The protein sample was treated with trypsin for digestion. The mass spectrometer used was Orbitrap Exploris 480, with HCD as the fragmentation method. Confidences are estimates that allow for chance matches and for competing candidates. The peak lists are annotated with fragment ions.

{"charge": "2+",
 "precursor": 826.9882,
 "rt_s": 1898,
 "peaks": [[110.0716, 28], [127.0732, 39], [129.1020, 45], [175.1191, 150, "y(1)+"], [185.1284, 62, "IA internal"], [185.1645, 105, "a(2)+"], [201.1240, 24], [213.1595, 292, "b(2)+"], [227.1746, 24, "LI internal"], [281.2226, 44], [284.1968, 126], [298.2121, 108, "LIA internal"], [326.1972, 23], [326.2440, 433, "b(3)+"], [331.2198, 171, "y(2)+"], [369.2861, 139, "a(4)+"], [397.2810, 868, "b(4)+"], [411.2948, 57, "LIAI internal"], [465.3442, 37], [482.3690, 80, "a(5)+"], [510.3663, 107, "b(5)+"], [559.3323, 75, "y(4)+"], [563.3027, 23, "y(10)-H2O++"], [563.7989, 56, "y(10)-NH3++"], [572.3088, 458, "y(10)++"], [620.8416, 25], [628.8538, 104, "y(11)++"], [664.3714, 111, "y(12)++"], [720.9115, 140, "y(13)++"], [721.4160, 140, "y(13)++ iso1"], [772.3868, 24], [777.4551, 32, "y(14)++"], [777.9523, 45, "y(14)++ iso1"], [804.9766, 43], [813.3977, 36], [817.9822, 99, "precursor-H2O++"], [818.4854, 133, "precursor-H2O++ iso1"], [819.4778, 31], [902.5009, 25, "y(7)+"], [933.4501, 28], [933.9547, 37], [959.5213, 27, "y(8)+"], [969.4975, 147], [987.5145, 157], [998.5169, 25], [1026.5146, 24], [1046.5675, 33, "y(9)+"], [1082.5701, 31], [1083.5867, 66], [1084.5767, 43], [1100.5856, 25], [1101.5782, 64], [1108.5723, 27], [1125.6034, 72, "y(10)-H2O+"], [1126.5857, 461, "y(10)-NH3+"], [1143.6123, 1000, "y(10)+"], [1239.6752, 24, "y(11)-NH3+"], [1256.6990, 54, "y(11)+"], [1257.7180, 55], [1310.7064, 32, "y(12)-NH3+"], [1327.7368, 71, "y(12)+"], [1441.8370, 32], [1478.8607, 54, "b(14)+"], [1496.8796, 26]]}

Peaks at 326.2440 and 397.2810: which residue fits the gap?
The difference is 71.0370, which corresponds to alanine (A), residue mass 71.0371.

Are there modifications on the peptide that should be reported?
No, nothing to report.

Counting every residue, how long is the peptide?
Its length is 15 residues.

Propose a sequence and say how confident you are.
VLIAIPSGITEVERR (confidence 0.99)

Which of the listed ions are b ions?
b2, b3, b4, b5 and b14.

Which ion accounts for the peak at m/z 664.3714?
m/z 664.3714, ion y(12)++, the last 12 residues (AIPSGITEVERR), charge 2+.